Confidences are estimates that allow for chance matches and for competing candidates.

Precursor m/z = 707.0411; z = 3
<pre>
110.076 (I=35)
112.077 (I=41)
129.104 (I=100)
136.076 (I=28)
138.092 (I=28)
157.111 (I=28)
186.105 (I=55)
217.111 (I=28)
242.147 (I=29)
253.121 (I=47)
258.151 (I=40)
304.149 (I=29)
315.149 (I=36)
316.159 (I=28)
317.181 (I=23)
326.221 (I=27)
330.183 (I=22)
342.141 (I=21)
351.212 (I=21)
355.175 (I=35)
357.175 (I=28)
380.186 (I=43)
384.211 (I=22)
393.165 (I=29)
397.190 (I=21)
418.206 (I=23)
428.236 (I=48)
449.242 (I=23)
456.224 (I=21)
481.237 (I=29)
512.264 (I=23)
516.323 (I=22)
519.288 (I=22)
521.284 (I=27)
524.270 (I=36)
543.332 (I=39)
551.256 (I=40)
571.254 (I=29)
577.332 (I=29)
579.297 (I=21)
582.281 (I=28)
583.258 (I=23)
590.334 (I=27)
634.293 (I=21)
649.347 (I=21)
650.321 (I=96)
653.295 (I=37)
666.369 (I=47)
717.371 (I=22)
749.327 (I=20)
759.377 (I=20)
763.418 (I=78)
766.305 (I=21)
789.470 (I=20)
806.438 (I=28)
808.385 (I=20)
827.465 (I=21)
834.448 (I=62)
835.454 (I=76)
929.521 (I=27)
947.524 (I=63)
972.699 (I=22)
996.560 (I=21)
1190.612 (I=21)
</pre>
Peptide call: NAIDHVLAIQDAVANAGKEIG [high]
Modified residues: none
Chemical formula: C91H151N27O31
Theoretical neutral mass: 2118.1069 Da
Precursor error: -2.6 ppm
Intensity explained: 18%
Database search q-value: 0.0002
Protein match: YbjN domain-containing protein (Cgl1616, Q8NQ35)
Position in protein: 134-154
Species: Corynebacterium glutamicum
Observed mass: 2118.101 Da
Explained peaks: {"b5+": 551.26, "b6+": 650.32, "b7+": 763.42, "b8+": 834.45, "y10+": 929.52, "b9+": 947.52, "b11+": 1190.61}

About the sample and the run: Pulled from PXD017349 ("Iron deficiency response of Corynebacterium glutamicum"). organism=Corynebacterium glutamicum ATCC 13032. Experimental condition: strain: ATCC 13032; genotype: wild type; material: cells; medium: glucose minimal medium; time: late exponential phase; treatment: regular iron; dose: 36 µM iron. Proteolysis was carried out with trypsin. Instrument for these spectra: TripleTOF 6600.